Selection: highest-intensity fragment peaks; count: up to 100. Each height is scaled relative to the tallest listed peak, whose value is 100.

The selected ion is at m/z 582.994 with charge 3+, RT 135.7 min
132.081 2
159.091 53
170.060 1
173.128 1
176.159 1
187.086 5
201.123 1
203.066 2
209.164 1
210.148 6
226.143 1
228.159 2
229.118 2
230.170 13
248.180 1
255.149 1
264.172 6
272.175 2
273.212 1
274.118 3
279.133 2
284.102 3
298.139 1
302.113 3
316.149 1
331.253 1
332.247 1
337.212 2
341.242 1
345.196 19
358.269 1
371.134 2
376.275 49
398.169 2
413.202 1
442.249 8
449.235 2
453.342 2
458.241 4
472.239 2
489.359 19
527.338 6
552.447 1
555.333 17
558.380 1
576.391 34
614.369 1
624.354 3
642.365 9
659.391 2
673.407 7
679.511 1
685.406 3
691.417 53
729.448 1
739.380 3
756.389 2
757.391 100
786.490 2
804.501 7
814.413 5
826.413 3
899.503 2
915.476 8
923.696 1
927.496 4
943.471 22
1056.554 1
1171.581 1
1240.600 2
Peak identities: y1+ +K(tmt) = 376.275, y2+ +L = 489.359, y3+ +S = 576.391, y4+ +D = 691.417, y5+ +L = 804.501, b1+ +(tmt)-D = 345.196, b2+ +P = 442.249, b3+ +I = 555.333, b4+ +S = 642.365, b5+ +D = 757.391, b6+ +W = 943.471, b7+ +L = 1056.554, b8+ +D = 1171.581, y3-H2O+ = 558.380, y4-H2O+ = 673.407, y5-H2O+ = 786.490, b4-H2O+ = 624.354, b5-H2O+ = 739.380, b9-H2O+ = 1240.600, a3+ = 527.338, a4+ = 614.369, a6+ = 915.476, int(IS-CO) = 173.128, int(IS) = 201.123, int(SD) = 203.066, int(LD) = 229.118, int(DW-CO) = 274.118, int(ISD-H2O) = 298.139, int(DW) = 302.113, int(ISD) = 316.149, int(PISD) = 413.202, W immonium = 159.091, whole tag = 230.170
Match: (tmt)-DPISDWLDSLK(tmt) [high]
Intensity explained: 85%
Cleavages seen: 10 of 10
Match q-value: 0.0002
Organism: Drosophila melanogaster

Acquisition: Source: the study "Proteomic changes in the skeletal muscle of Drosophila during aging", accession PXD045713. Organism(s): Drosophila melanogaster. Recorded for this sample: run type: fraction series; strain: w1118; material: thorax (skeletal muscle), male; mixed conditions: age 1 week and 8 weeks; fraction: 1. Cleaved with trypsin. The peptide ions were fragmented by HCD; the mass spectrometer was Orbitrap Fusion.